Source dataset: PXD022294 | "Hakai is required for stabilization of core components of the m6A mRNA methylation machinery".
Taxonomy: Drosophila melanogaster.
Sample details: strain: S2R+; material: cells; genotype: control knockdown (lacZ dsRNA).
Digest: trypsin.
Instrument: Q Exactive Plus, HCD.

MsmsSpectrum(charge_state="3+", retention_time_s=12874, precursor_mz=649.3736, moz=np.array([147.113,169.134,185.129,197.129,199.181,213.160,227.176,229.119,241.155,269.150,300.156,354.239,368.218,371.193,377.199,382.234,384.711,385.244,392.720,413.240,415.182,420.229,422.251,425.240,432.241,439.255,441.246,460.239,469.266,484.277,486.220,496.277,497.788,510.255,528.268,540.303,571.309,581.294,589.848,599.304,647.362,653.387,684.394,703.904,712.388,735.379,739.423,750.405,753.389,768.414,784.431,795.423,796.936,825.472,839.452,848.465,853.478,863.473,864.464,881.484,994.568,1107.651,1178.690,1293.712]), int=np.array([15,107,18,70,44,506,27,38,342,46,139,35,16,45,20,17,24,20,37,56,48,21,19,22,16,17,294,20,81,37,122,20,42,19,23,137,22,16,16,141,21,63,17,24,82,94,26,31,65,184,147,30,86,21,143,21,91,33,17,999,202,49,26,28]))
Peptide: (+26)-TLIDALDAILPPARPTDK
Probability correct: 0.85
Other candidates: none
Modified residues: an acetaldehyde adduct on the N-terminus
Theoretical neutral mass: 1945.0884 Da
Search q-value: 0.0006
From protein: Elongation factor 1-alpha 1 (eEF1alpha1, P08736)
Residues: 227-244
Organism: Drosophila melanogaster
Observed mass: 1945.099 Da
Residues the ladder does not order: T1-L2, P12-R14, P15-D17
Fragment annotation: 147.113 [y1], 460.239 [y4], 784.431 [y7], 392.720 [y7²⁺], 881.484 [y8], 441.246 [y8²⁺], 994.568 [y9], 497.788 [y9²⁺], 1107.651 [y10], 1178.690 [y11], 589.848 [y11²⁺], 1293.712 [y12], 647.362 [y12²⁺], 703.904 [y13²⁺], 739.423 [y14²⁺], 796.936 [y15²⁺], 853.478 [y16²⁺], 241.155 [b2], 354.239 [b3], 469.266 [b4], 540.303 [b5], 653.387 [b6], 768.414 [b7], 839.452 [b8], 863.473 [y8-H2O], 864.464 [y8-NH3], 432.241 [y8-H2O²⁺], 750.405 [b7-H2O], 213.160 [a2], 185.129 [internal AL], 199.181 [internal LI-CO], 227.176 [internal LI], 229.119 [internal ID], 300.156 [internal IDA], 371.193 [internal ALDA], 413.240 [internal LIDA], 415.182 [internal DALD], 422.251 [internal PPAR]